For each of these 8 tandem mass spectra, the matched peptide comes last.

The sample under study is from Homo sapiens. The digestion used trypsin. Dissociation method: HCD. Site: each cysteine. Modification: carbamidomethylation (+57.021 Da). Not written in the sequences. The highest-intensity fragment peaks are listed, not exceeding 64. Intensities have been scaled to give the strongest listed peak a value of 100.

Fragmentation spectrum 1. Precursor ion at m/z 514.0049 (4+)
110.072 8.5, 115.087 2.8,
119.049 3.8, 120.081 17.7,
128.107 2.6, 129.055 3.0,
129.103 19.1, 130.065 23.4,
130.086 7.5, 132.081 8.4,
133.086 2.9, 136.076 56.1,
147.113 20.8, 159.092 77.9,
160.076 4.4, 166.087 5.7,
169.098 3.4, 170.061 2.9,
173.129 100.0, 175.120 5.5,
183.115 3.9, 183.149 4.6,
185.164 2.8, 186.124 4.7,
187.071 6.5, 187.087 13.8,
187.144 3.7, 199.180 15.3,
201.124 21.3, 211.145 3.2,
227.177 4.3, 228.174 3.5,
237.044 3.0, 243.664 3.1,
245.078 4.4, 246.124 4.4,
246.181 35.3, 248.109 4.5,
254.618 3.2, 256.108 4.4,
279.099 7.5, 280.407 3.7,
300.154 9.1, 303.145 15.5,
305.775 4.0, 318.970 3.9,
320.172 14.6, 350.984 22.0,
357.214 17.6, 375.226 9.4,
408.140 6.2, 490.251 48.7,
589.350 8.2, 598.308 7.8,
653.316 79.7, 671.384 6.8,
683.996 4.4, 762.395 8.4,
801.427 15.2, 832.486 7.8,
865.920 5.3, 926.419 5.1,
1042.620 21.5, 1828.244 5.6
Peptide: YRPPTFHVQSWYDEVK selected as M+1
Reliability: highly likely, 90%
Modifications: none
Share of listed intensity explained: 53%
Fragment annotation: imm H at 110.072; imm F at 120.081; y1-H2O at 129.103; y1-NH3 at 130.086; imm Y at 136.076; y1 at 147.113; imm W at 159.092; int DE at 245.078; y2 at 246.181; int YD at 279.099; b2-NH3 at 303.145; b2 at 320.172; y3-H2O at 357.214; y3 at 375.226; int YDE at 408.140; y4 at 490.251; y5 at 653.316; b6 at 762.395; y7 at 926.419

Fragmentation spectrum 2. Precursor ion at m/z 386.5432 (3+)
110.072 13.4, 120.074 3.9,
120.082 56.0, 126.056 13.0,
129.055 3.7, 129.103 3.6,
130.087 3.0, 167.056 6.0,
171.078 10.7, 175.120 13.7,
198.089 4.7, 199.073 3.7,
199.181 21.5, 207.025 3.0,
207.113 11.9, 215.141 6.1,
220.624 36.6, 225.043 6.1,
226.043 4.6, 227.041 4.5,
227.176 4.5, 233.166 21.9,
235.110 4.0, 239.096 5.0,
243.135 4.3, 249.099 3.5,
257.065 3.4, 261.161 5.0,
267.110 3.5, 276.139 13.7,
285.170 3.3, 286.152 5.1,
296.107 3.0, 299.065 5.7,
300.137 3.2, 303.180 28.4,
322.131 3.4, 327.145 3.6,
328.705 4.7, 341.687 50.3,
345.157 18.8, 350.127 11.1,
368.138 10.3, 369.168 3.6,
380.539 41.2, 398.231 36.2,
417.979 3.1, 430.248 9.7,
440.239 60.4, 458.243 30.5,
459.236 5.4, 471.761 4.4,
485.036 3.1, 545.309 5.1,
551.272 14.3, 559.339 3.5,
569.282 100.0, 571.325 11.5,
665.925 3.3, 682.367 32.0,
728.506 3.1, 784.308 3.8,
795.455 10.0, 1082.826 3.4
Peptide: QSFLIEHQR
Reliability: almost certain, 99%
Modifications: none
Share of listed intensity explained: 81%
Fragment annotation: imm H at 110.072; imm F at 120.082; y1 at 175.120; b2-H2O at 198.089; b2-NH3 at 199.073; int LI-CO at 199.181; int SF-CO at 207.113; int IE-CO at 215.141; y3^2+ at 220.624; int LI at 227.176; int FL-CO at 233.166; int SF at 235.110; int IE at 243.135; int EH-H2O at 249.099; int FL at 261.161; int EH at 267.110; y4-H2O^2+ at 276.139; y2-H2O at 285.170; y2-NH3 at 286.152; y2 at 303.180; y5^2+ at 341.687; b3-H2O at 345.157; precursor-H2O^3+ at 380.539; y6^2+ at 398.231; y3 at 440.239; b4-H2O at 458.243; y7^2+ at 471.761; y4-H2O at 551.272; y4 at 569.282; b5-H2O at 571.325; y5 at 682.367; y6 at 795.455

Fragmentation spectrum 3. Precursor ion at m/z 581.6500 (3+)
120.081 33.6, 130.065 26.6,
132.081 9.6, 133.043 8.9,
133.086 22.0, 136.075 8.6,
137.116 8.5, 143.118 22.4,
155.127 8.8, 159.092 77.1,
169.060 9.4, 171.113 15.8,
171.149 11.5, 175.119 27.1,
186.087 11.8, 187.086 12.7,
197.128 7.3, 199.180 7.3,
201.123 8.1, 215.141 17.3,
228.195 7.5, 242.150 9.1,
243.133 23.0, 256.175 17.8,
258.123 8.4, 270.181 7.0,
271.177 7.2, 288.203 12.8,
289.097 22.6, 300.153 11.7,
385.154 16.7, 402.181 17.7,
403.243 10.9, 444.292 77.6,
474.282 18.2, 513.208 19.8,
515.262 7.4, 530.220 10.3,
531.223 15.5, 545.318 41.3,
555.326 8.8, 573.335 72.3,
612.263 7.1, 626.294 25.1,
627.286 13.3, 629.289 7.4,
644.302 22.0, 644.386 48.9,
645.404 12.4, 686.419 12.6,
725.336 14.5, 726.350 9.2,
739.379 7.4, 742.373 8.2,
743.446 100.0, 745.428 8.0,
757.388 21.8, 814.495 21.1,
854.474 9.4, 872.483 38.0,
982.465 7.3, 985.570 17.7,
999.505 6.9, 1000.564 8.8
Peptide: ELCQLLLEGLEGVLR selected as M+1
Reliability: highly likely, 90%
Modifications: only the fixed ones
Share of listed intensity explained: 56%
Fragment annotation: imm C(cam) at 133.043; int GL-CO at 143.118; int GL at 171.113; y1 at 175.119; a2 at 215.141; int QL at 242.150; b2 at 243.133; int GVL at 270.181; y2-NH3 at 271.177; y2 at 288.203; int CQ at 289.097; int LEG at 300.153; b3-H2O at 385.154; int LCQ at 402.181; y4 at 444.292; b4-H2O at 513.208; int LCQL at 515.262; b4 at 531.223; y5-H2O at 555.326; y5 at 573.335; b5-H2O at 626.294; b5-NH3 at 627.286; b5 at 644.302; y6 at 686.419; b6-H2O at 739.379; y7 at 743.446; b6 at 757.388; y8-H2O at 854.474; y8 at 872.483; y9 at 985.570

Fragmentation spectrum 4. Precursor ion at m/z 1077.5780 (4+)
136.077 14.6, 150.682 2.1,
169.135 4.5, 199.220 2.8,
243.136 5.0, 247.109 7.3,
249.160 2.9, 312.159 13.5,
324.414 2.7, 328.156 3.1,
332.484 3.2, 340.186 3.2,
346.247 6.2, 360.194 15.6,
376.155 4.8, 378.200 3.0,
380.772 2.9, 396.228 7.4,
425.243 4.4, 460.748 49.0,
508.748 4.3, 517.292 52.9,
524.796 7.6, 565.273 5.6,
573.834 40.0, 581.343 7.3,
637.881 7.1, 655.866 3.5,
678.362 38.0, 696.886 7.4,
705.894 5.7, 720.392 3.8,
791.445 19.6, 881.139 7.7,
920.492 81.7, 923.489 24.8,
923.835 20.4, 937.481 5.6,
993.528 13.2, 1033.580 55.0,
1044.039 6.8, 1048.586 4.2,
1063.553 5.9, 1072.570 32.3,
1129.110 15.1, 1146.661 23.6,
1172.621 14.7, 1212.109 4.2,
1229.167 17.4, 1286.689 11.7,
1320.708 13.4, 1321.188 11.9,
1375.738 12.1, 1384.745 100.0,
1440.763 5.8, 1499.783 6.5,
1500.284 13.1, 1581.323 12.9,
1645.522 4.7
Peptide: HAQDLILEIIYTEPVDLSLGTLGEISGHQLMSLSTADAKK
Reliability: highly likely, 90%
Modifications: none
Share of listed intensity explained: 82%
Fragment annotation: imm Y at 136.077; int LE at 243.136; int PVD at 312.159; y3 at 346.247; b7^2+ at 396.228; int PVDL at 425.243; b8^2+ at 460.748; b9^2+ at 517.292; b5 at 565.273; b10^2+ at 573.834; b6 at 678.362; b12-H2O^2+ at 696.886; b12^2+ at 705.894; y7 at 720.392; b7 at 791.445; b8 at 920.492; y27^3+ at 923.489; y19^2+ at 993.528; b9 at 1033.580; y20^2+ at 1044.039; y21-H2O^2+ at 1063.553; y21^2+ at 1072.570; y22^2+ at 1129.110; b10 at 1146.661; y23^2+ at 1172.621; y24^2+ at 1229.167; y25^2+ at 1286.689; y27-H2O^2+ at 1375.738; y27^2+ at 1384.745; y28-NH3^2+ at 1440.763; y29^2+ at 1499.783; y29^2+ isotope at 1500.284; y30^2+ at 1581.323

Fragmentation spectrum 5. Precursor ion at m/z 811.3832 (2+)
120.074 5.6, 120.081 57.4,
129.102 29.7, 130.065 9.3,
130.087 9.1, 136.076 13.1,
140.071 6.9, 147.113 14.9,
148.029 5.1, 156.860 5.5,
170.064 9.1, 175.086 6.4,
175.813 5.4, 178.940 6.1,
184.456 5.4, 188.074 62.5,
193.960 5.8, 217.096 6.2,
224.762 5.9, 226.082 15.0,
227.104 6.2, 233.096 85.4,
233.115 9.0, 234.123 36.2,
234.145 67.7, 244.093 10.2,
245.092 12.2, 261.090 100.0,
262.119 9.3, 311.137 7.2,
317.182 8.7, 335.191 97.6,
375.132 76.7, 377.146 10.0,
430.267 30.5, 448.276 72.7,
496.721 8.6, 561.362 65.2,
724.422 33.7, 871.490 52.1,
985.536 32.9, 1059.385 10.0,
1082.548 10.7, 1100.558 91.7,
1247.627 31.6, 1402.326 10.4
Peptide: MENFN[+0.9840]NFYILTSK
Reliability: highly likely, 95%
Modifications: deamidation on N5
Share of listed intensity explained: 84%
Fragment annotation: imm F at 120.081; y1-H2O at 129.102; y1-NH3 at 130.087; imm Y at 136.076; y1 at 147.113; int EN-H2O at 226.082; a2 at 233.096; int NF-CO at 234.123; y2 at 234.145; int EN at 244.093; b2 at 261.090; int NF at 262.119; int FY at 311.137; y3-H2O at 317.182; y3 at 335.191; b3 at 375.132; int NFN[+0.9840] at 377.146; y4-H2O at 430.267; y4 at 448.276; y5 at 561.362; y6 at 724.422; y7 at 871.490; y8 at 985.536; y9-H2O at 1082.548; y9 at 1100.558; y10 at 1247.627

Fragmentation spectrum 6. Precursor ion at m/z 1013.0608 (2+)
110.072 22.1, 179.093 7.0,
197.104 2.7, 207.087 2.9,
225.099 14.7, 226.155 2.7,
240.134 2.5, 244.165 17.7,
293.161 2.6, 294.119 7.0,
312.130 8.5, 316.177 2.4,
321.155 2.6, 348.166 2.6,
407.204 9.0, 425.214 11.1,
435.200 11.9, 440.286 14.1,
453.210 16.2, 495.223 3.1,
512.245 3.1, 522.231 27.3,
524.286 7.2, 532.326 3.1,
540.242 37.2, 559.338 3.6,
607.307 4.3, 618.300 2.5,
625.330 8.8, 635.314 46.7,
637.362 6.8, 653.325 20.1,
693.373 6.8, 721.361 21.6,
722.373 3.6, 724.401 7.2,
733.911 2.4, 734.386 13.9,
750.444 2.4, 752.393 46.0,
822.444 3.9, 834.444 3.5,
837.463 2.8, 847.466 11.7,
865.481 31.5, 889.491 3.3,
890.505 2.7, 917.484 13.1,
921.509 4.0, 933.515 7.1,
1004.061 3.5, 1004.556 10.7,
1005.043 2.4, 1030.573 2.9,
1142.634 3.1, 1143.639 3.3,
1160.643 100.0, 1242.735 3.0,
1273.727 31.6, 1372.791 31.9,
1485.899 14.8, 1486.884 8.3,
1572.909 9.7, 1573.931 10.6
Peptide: DISHSIVLPAAVSSAHPVPK
Reliability: highly likely, 90%
Modifications: none
Share of listed intensity explained: 79%
Fragment annotation: imm H at 110.072; int SH-CO at 197.104; int SH-H2O at 207.087; int SH at 225.099; y2-H2O at 226.155; int PAA at 240.134; y2 at 244.165; int SHS-H2O at 294.119; int SHS at 312.130; a4 at 425.214; b4-H2O at 435.200; y4 at 440.286; b4 at 453.210; a5 at 512.245; b5-H2O at 522.231; b5 at 540.242; a6 at 625.330; b6-H2O at 635.314; y13^2+ at 637.362; b6 at 653.325; a7 at 724.401; b7-H2O at 734.386; b7 at 752.393; y8 at 822.444; b8-H2O at 847.466; b8 at 865.481; y9 at 921.509; precursor-H2O^2+ at 1004.061; precursor-NH3^2+ at 1004.556; y12-H2O at 1142.634; y12-H2O isotope at 1143.639; y12 at 1160.643; y13 at 1273.727; y14 at 1372.791; y16 at 1572.909

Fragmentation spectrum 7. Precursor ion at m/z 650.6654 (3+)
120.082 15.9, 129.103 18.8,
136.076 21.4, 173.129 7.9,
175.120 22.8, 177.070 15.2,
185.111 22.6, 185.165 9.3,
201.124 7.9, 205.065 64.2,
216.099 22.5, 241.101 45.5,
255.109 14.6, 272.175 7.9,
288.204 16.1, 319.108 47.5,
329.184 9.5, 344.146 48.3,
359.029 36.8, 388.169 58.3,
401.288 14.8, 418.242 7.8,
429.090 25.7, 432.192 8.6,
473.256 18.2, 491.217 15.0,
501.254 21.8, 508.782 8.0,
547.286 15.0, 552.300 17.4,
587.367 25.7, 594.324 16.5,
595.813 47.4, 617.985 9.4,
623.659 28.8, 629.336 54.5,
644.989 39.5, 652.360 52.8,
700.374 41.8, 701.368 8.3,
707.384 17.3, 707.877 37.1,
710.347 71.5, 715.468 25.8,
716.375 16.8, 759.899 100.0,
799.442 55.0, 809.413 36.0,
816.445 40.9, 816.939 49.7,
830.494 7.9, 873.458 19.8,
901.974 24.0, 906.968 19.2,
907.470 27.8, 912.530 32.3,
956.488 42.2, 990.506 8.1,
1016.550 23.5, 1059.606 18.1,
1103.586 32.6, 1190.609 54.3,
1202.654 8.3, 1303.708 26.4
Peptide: M[+15.9949]GNLSQLSSGEDKWLLR
Reliability: almost certain, 99%
Modifications: oxidation on M1
Share of listed intensity explained: 55%
Fragment annotation: int LS-CO at 173.129; y1 at 175.120; a2 at 177.070; int LS at 201.124; b2 at 205.065; int SQ at 216.099; b3-CH4SO at 255.109; y2 at 288.204; b3 at 319.108; int LSQ at 329.184; y3 at 401.288; b4 at 432.192; y8^2+ at 508.782; y9^2+ at 552.300; y4 at 587.367; y10^2+ at 595.813; precursor-CH4SO^3+ at 629.336; precursor-NH3^3+ at 644.989; y11^2+ at 652.360; y12-H2O^2+ at 707.384; y12-NH3^2+ at 707.877; y5 at 715.468; y12^2+ at 716.375; y13^2+ at 759.899; y14^2+ at 816.445; y14^2+ isotope at 816.939; y6 at 830.494; y15^2+ at 873.458; y16^2+ at 901.974; y8 at 1016.550; y9 at 1103.586; y10 at 1190.609; y11 at 1303.708

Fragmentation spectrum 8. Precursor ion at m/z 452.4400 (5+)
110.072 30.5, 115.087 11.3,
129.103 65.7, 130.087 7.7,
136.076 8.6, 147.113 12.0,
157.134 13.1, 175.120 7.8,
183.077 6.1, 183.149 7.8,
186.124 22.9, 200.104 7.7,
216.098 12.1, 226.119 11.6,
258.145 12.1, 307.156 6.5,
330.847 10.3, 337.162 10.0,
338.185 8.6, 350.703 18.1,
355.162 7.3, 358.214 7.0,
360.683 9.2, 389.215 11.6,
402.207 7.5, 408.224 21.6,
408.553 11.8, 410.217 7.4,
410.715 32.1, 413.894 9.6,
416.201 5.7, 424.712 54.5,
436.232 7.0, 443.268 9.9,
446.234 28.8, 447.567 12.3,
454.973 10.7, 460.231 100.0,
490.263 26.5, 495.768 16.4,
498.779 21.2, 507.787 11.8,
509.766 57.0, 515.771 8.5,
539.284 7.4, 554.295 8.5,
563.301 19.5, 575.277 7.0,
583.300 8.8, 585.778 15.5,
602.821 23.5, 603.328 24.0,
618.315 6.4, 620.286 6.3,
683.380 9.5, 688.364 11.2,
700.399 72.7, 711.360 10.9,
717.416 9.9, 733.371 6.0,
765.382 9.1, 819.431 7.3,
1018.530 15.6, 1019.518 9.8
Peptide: AQHVFQHAVPQ[+0.9840]EGKPITNQK
Reliability: highly likely, 95%
Could also be: AQHVFQHAVPQEGKPITNQK selected as M+1 [less likely, 5%]
Modifications: deamidation on Q11
Share of listed intensity explained: 61%
Fragment annotation (top candidate): imm H at 110.072; y1-H2O at 129.103; y1-NH3 at 130.087; y1 at 147.113; b2-NH3 at 183.077; int GK at 186.124; b2 at 200.104; int TN at 216.098; y2-NH3 at 258.145; b8^3+ at 307.156; b3 at 337.162; y6^2+ at 350.703; y3 at 389.215; b7-NH3^2+ at 416.201; b7^2+ at 424.712; b4 at 436.232; b8^2+ at 460.231; y4 at 490.263; y9-H2O^2+ at 498.779; y9^2+ at 507.787; b9^2+ at 509.766; int PITNQ at 554.295; y10-H2O^2+ at 563.301; b5 at 583.300; y6-NH3 at 683.380; y6 at 700.399; b6 at 711.360; b9 at 1018.530